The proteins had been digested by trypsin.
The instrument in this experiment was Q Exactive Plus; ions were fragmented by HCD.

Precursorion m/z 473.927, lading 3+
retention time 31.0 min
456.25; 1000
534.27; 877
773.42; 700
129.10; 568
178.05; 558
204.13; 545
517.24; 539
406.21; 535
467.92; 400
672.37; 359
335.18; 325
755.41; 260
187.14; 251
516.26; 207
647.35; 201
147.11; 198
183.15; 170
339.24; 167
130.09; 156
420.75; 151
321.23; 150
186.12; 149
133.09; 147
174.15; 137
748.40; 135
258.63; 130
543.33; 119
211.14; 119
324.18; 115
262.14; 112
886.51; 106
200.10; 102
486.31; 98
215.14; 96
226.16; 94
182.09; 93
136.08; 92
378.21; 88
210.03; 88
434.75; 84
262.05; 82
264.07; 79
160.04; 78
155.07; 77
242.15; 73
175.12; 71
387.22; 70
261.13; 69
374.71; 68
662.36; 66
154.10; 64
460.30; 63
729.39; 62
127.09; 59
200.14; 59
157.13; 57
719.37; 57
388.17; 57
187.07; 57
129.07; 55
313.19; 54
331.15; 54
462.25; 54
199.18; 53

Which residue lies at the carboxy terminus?
Lysine, i.e. K.

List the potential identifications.
- KPIFGETIQAMGK | 99%

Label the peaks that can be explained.
* 129.10 = y1-H2O
* 130.09 = y1-NH3
* 147.11 = y1
* 183.15 = PI-CO internal
* 186.12 = y2-H2O
* 187.07 = GE internal
* 187.14 = TI-CO internal
* 200.10 = QA internal
* 204.13 = y2
* 211.14 = PI internal
* 215.14 = TI internal
* 226.16 = b2
* 242.15 = IQ internal
* 313.19 = IQA internal
* 321.23 = b3-H2O
* 324.18 = y6++
* 331.15 = QAM internal
* 335.18 = y3
* 339.24 = b3
* 374.71 = y7++
* 378.21 = b7-H2O++
* 388.17 = QAMG internal
* 406.21 = y4
* 434.75 = b8-H2O++
* 467.92 = parent-H2O+++
* 486.31 = b4
* 517.24 = y5-NH3
* 534.27 = y5
* 543.33 = b5
* 647.35 = y6
* 672.37 = b6
* 748.40 = y7
* 755.41 = b7-H2O
* 773.42 = b7
* 886.51 = b8